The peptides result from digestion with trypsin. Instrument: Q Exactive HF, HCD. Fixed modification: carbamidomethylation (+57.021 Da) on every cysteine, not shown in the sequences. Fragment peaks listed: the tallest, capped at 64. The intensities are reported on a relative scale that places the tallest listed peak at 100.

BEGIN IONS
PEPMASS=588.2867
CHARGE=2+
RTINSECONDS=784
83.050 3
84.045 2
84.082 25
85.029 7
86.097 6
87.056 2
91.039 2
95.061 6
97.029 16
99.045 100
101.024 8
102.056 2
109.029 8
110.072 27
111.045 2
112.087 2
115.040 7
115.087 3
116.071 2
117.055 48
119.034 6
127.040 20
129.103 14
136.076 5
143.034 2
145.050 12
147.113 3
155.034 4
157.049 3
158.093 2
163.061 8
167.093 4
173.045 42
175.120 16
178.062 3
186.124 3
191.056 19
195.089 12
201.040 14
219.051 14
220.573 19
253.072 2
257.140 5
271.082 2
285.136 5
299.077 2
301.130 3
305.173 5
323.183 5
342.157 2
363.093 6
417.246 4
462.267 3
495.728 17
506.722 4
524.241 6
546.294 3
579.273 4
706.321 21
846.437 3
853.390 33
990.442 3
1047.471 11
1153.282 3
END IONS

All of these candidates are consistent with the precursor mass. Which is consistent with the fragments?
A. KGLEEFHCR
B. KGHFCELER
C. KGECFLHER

Result: B, KGHFCELER. Counting the matched b and y ions gives 6 for A, 11 for B and 6 for C.

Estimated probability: 99%
Labelled peaks:
| m/z | ion |
|---|---|
| 84.045 | immonium E-H2O |
| 84.082 | immonium K-NH3 |
| 86.097 | immonium L/I |
| 102.056 | immonium E |
| 110.072 | immonium H |
| 112.087 | immonium R-NH3 |
| 158.093 | y1-NH3 |
| 175.120 | y1 |
| 186.124 | b2 |
| 305.173 | b3-H2O |
| 323.183 | b3 |
| 342.157 | GHF internal |
| 417.246 | y3 |
| 495.728 | y7²⁺ |
| 524.241 | y8²⁺ |
| 546.294 | y4 |
| 706.321 | y5 |
| 853.390 | y6 |
| 990.442 | y7 |
| 1047.471 | y8 |